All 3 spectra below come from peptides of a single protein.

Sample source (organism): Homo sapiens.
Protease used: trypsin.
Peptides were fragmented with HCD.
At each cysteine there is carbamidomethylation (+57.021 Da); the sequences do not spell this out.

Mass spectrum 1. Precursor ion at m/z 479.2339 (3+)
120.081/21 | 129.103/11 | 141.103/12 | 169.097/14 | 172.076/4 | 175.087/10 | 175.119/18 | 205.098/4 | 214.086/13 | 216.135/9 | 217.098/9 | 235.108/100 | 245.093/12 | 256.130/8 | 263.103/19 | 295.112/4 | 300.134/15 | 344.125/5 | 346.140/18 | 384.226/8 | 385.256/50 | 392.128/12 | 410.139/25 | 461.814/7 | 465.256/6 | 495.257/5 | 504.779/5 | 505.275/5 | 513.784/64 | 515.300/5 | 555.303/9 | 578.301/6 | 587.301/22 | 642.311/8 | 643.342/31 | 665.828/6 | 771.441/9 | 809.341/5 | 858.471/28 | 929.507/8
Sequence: DFM[+15.9949]PASKEEPIR
ID confidence: confident, 99%
Fragment ions: immonium F = 120.08 | int PA-CO = 141.10 | int PA = 169.10 | y1 = 175.12 | int SK = 216.14 | a2 = 235.11 | b2-H2O = 245.09 | int PAS = 256.13 | b2 = 263.10 | int FM[+15.9949] = 295.11 | b3-CH4SO = 346.14 | int PASK = 384.23 | y3 = 385.26 | b3-H2O = 392.13 | b3 = 410.14 | y8^2 = 465.26 | y9-H2O^2 = 504.78 | y9-NH3^2 = 505.28 | y9^2 = 513.78 | y10-CH4SO^2 = 555.30 | y10-H2O^2 = 578.30 | y10^2 = 587.30 | int PASKEE = 642.31 | y5 = 643.34 | y6 = 771.44 | y7 = 858.47 | y8 = 929.51

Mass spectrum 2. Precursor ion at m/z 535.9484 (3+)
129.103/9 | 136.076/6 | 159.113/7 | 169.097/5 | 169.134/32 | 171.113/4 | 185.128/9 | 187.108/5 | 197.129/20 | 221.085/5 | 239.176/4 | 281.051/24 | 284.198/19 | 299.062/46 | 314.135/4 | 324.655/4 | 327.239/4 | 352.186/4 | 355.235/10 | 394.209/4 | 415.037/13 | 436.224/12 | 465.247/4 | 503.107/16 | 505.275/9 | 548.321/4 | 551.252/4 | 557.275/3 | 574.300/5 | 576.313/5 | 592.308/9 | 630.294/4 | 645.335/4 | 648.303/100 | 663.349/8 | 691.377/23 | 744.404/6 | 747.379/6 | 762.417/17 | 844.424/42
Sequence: GGKYVSVAPVPDTMGK
ID confidence: confident, 99%
Fragment ions: y1-H2O = 129.10 | immonium Y = 136.08 | int AP = 169.10 | int PV-CO = 169.13 | int VA = 171.11 | y2-NH3 = 187.11 | int PV = 197.13 | int PDT = 314.14 | y6^2 = 324.66 | y4 = 436.22 | b5 = 505.28 | y5 = 551.25 | b6-H2O = 574.30 | b6 = 592.31 | y6-H2O = 630.29 | y6 = 648.30 | b7 = 691.38 | b8-H2O = 744.40 | y7 = 747.38 | b8 = 762.42 | y8 = 844.42

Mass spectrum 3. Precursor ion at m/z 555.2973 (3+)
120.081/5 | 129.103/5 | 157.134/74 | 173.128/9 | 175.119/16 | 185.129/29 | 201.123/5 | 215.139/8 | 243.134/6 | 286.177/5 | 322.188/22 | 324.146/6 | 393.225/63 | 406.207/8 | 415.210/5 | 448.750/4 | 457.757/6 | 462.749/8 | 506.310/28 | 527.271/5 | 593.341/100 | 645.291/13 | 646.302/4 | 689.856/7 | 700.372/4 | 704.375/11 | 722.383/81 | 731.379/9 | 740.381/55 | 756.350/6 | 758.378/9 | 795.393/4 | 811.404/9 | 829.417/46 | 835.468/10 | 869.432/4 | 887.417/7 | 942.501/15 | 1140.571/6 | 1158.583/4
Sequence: ALTSRGNELESIAFR
ID confidence: confident, 99%
Fragment ions: immonium F = 120.08 | a2 = 157.13 | int SI-CO = 173.13 | y1 = 175.12 | b2 = 185.13 | int SI = 201.12 | int LT = 215.14 | int EL = 243.13 | b3 = 286.18 | y2 = 322.19 | y3 = 393.23 | b8-H2O^2 = 406.21 | b8^2 = 415.21 | b9-H2O^2 = 462.75 | y4 = 506.31 | b10-H2O^2 = 527.27 | y5 = 593.34 | y12^2 = 689.86 | b7 = 700.37 | y6-H2O = 704.38 | y6 = 722.38 | y13-H2O^2 = 731.38 | y13^2 = 740.38 | b8-H2O = 811.40 | b8 = 829.42 | y7 = 835.47 | b9 = 942.50 | b11-H2O = 1140.57 | b11 = 1158.58

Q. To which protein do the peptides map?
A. Telomerase-binding protein EST1A (SMG6, Q86US8).

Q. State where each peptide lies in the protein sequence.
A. GGKYVSVAPVPDTMGK (1150-1165), ALTSRGNELESIAFR (1327-1341), DFMPASKEEPIR (1370-1381).

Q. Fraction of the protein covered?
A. The sequence coverage is 43 of 1419 residues, equal to 3%.